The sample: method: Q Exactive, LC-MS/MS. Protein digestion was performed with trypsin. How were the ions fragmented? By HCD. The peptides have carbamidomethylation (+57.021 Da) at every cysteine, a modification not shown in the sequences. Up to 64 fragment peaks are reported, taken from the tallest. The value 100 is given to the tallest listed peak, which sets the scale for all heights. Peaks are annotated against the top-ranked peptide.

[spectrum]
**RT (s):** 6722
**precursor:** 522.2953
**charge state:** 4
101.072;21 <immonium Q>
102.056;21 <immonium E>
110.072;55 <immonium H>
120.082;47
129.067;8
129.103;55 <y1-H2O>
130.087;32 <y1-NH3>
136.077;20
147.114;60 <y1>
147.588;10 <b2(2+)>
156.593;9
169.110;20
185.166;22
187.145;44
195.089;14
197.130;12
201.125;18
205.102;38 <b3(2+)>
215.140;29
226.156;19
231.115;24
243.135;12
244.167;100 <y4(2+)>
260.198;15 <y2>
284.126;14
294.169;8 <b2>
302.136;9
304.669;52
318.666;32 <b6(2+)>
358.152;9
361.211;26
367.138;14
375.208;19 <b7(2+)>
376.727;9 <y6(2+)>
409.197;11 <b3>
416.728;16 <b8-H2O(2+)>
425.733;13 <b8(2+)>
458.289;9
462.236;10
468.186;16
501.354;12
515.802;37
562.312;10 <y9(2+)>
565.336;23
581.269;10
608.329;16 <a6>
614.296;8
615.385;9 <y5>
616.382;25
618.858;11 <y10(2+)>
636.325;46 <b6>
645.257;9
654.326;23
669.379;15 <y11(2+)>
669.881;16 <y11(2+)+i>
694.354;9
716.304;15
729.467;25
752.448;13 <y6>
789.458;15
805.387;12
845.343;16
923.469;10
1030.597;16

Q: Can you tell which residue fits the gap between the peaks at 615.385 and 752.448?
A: A residue mass of 137.059, that of histidine (H), matches the observed gap of 137.063.

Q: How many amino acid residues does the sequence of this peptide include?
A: The peptide has 18 residues.

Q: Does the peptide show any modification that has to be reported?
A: Yes. The peptide carries the following: deamidation on N3.

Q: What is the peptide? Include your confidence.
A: HRN[+0.9840]GGLITLEELHQQVLK
Match confidence: 99%
Close rivals: none found

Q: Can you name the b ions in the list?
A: b2, b3, b6, b7 and b8.

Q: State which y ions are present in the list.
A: y1, y2, y4, y5, y6, y9, y10 and y11.